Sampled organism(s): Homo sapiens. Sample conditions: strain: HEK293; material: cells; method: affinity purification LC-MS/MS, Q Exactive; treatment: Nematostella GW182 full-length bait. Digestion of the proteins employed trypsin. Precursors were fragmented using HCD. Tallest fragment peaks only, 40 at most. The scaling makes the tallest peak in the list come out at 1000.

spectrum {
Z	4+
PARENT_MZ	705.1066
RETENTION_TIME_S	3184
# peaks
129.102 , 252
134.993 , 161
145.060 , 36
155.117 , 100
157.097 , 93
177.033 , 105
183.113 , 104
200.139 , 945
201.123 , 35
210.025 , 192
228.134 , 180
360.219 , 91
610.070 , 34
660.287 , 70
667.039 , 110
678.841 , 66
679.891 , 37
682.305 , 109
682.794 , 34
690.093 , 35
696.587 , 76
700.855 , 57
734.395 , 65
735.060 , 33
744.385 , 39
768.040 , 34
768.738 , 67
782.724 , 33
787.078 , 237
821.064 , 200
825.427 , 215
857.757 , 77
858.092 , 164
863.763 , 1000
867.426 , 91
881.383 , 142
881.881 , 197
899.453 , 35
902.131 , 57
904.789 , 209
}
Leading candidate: NIDDGTSDRPYSHALVAGIDRYPRK selected as M+1
Posterior probability: 90%
Formula: C121H190N38O40
Matched intensity: 54%
Bonds covered: 7 of 24
From protein: Large ribosomal subunit protein eL27 (RPL27, P61353)
Ions assigned: 129.102 -> y1-H2O, 200.139 -> a2, 228.134 -> b2, 360.219 -> y5++, 667.039 -> y17+++, 679.891 -> y12++, 734.395 -> y19+++, 787.078 -> y21+++, 825.427 -> y22+++, 863.763 -> y23+++